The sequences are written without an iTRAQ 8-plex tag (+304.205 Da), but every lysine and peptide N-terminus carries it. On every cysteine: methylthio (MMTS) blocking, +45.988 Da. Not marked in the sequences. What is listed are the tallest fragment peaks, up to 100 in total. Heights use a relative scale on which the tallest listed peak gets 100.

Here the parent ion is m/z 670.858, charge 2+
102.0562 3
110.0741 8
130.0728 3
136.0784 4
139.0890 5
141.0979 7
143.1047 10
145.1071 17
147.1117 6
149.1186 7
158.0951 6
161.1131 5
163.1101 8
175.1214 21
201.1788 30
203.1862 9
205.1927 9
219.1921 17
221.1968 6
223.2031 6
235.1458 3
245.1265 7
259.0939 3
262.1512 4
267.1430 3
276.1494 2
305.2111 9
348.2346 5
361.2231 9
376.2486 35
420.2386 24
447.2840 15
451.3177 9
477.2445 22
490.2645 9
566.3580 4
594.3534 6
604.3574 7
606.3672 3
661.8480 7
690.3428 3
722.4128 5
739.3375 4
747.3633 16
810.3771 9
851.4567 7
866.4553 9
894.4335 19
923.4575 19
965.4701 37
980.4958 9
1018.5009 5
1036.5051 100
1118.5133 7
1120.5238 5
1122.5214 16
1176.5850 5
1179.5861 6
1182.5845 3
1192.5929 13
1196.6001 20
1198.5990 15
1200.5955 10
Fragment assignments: [(175.1214, "y1"), (262.1512, "y2"), (361.2231, "y3"), (490.2645, "y4"), (690.3428, "y6"), (747.3633, "y7"), (894.4335, "y8"), (965.4701, "y9"), (376.2486, "b1"), (447.2840, "b2"), (594.3534, "b3"), (722.4128, "b5"), (851.4567, "b6"), (980.4958, "b7"), (158.0951, "y1-NH3"), (245.1265, "y2-NH3"), (566.3580, "a3"), (661.8480, "p-H2O^2"), (102.0562, "imm E"), (305.2111, "intact tag")]
Possible identities:
- AAFGAEEVSR: almost certain
Bonds covered: 9 of 9
Protein: VOC domain-containing protein (LLUT_LOCUS3879, A0AAV1W0U7)
Protein positions: 43-52
Observed mass: 1339.701 Da
Likely co-fragmented peptide: DIAFDQSSR [z=2] - y4 477.2445, b3 604.3574, y6 739.3375, y7 810.3771, b5 866.4553, y8 923.4575

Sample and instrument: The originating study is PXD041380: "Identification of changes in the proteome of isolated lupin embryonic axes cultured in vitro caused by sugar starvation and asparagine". Organisms in this study: Lupinus albus and Lupinus mutabilis. The study asks how sugar starvation and asparagine feeding change the proteome of lupin embryonic axes, with a focus on lipid breakdown, peroxisomes and autophagy. Embryonic axes of white lupin and Andean lupin were isolated from imbibed seeds and cultured for 96 h in the dark on Heller medium with or without 60 mM sucrose, each with or without 35 mM asparagine. Proteins were compared by multiplexed iTRAQ labelling in three independent experiments. Sample conditions: material: embryonic axes; time: 96 h in vitro culture; medium: Heller medium. Digestion: trypsin. The spectra were recorded on Q Exactive.